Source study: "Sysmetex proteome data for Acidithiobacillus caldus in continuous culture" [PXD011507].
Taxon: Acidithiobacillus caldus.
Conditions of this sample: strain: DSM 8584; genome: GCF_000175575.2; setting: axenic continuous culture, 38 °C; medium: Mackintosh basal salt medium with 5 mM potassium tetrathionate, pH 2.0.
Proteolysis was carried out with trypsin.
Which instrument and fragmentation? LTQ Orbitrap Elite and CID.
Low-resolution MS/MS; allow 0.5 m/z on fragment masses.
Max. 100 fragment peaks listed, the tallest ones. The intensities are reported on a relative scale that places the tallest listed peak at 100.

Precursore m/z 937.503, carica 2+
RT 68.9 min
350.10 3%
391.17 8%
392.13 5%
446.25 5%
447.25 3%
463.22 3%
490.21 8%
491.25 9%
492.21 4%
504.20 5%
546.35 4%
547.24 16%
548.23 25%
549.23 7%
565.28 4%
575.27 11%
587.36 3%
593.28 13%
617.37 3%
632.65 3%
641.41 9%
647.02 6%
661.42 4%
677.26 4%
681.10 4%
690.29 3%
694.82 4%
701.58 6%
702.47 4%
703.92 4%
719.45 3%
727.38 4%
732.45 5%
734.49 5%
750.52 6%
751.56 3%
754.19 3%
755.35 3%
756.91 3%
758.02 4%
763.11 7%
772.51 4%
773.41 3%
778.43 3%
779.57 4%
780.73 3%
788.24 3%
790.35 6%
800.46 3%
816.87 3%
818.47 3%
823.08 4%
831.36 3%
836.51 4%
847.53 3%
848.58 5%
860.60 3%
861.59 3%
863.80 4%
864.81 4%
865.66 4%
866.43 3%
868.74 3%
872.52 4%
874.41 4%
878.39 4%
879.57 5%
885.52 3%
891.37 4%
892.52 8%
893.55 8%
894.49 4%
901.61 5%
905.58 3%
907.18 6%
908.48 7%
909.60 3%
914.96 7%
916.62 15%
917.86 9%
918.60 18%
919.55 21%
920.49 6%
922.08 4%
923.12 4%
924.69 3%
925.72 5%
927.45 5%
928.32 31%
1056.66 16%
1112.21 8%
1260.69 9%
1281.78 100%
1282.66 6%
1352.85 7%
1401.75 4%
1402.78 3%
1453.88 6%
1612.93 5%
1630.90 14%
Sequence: YWATAPQPVQDFLLPK [high, 99%]
Modified residues: none
Calculated monoisotopic mass: 1872.9774 Da
Bonds covered: 10 of 15
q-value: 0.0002
Protein's organism: Acidithiobacillus caldus
Measured neutral mass: 1872.991 Da
Matched peaks: b2 (350.10), b4-H2O (504.20), a5 (565.28), b5-H2O (575.27), b5 (593.28), y5 (617.37), y11^2 (641.41), b6 (690.29), y6 (732.45), a7 (790.35), b7-H2O (800.46), b7 (818.47), y7 (860.60), parent-H2O^2 (928.32), y9 (1056.66), y11 (1281.78), y11 isotope (1282.66), y12 (1352.85), y13 (1453.88), b14-H2O (1612.93), b14 (1630.90)